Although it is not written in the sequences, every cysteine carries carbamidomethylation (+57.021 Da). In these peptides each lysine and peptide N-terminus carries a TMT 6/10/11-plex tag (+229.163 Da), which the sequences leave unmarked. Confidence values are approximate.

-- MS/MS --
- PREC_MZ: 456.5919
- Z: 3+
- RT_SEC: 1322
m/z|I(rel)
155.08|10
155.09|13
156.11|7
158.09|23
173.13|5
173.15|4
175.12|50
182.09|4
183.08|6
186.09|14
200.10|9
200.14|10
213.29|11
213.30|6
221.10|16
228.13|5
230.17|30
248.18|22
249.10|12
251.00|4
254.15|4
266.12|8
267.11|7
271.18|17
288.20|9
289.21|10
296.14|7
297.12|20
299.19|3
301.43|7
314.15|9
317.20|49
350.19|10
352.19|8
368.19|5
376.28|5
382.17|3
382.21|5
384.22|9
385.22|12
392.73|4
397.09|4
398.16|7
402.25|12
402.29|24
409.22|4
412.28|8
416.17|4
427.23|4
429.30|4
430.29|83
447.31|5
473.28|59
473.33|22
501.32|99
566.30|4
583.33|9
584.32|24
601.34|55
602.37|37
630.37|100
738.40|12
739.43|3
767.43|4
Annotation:
y1-NH3 158.09
y1 175.12
int(AN) 186.09
int(QA) 200.10
int(NL-CO) 200.14
int(NL) 228.13
whole tag 230.17
int(EH-H2O) 249.10
int(HQ) 266.12
int(EH) 267.11
y2-NH3 271.18
y2 288.20
a1 289.21
int(QAN) 314.15
b1 317.20
b5²⁺ 384.22
y3-NH3 385.22
y3 402.25
a2 402.29
b2-H2O 412.28
int(QANL) 427.23
b2 430.29
y4 473.28
a3 473.33
b3 501.32
y5-NH3 584.32
y5 601.34
a4 602.37
b4 630.37
y6 738.40
a5 739.43
b5 767.43
Candidates, best first:
1. SLAEHQANLR, 0.99
Molecular formula: C55[13C]4H99N18[15N]O18
Monoisotopic mass: 1366.7520 Da
Precursor error: +1.4 ppm
Matched intensity: 78%
Source protein: Ras/Rap GTPase-activating protein SynGAP (Syngap1, F6SEU4)
Position in protein: 535-544
Protein's organism: Mus musculus
Order not shown by the fragments: none

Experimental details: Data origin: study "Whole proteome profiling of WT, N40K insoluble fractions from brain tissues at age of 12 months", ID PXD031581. The material is from Mus musculus. Sample conditions: run type: fraction series; material: hippocampus; time: 12 months of age; extract: RIPA-insoluble fraction (8 M urea, 2% SDS); tmt mix: wild type and N40K transgenic; fraction: 36. Cleaved with trypsin. How were the spectra acquired? On Q Exactive HF, using HCD.